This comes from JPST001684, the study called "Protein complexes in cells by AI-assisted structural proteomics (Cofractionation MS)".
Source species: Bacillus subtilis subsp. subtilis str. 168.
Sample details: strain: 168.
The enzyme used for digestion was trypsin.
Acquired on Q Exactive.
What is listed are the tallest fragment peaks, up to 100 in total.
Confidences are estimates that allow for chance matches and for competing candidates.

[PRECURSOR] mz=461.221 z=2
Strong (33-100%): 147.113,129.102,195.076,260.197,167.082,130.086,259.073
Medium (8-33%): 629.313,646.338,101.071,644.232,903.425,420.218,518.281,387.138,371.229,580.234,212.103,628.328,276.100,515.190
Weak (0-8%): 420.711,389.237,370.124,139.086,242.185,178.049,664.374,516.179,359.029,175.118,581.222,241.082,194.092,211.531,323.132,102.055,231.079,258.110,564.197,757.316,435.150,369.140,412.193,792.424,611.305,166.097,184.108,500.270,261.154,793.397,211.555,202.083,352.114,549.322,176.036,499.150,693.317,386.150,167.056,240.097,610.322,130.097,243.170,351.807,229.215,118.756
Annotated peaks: {"y1": 147.11, "y1-H2O": 129.10, "y2": 260.20, "y1-NH3": 130.09, "b2-NH3": 259.07, "y5-NH3": 629.31, "y5": 646.34, "a1": 101.07, "b5-H2O": 644.23, "y4": 518.28, "y3-H2O": 371.23, "b2-CH4SO": 212.10, "y5-H2O": 628.33, "b2": 276.10, "b4-H2O": 515.19, "y3": 389.24, "y2-H2O": 242.19, "b4-NH3": 516.18, "immonium E": 102.06, "internal-QE": 258.11, "b6-H2O": 757.32, "y4-H2O": 500.27, "b3-H2O": 386.15, "internal-QE-H2O": 240.10, "y2-NH3": 243.17}
Best candidate: QM[+15.9949]QEELK [99%]
Matched intensity: 61%; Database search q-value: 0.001; Observed mass: 920.427 Da